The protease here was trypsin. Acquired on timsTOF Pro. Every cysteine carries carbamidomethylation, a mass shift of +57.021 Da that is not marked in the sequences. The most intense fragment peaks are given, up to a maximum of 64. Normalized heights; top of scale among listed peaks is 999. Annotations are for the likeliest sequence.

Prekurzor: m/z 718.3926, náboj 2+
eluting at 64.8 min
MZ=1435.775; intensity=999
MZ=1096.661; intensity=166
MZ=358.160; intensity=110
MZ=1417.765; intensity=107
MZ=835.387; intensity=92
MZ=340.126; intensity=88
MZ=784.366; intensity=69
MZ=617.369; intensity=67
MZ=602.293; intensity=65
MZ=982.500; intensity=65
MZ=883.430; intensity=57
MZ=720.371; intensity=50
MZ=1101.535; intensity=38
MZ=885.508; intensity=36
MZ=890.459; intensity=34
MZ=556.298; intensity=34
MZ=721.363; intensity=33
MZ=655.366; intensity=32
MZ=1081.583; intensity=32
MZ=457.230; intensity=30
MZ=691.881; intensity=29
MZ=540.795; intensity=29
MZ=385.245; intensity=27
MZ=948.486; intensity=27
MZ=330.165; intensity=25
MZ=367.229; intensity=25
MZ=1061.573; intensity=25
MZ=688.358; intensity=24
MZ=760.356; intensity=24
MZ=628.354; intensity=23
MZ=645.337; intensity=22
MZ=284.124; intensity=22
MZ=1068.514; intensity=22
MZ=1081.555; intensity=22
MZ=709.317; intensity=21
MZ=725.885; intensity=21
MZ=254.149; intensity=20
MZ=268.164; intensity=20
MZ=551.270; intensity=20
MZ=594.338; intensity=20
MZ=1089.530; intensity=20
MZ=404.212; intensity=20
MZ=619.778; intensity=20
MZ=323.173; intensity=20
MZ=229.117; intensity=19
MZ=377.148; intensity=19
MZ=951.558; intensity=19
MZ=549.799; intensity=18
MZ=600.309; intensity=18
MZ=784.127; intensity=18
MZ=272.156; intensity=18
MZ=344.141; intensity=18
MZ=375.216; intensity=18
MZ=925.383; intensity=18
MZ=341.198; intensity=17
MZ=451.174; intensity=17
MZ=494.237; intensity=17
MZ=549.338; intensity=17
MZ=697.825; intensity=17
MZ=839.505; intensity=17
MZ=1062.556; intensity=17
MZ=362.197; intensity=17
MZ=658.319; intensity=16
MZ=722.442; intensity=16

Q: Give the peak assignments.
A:
ion	m/z
b(3)	340.126
y(3)	375.216
y(11)++	617.369
b(12)++	645.337
b(7)	720.371
b(8)	835.387
b(9)	948.486
b(10)	1061.573
y(10)	1096.661
precursor	1435.775

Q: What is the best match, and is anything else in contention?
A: SDHPIVADIILDK
Confidence: 99%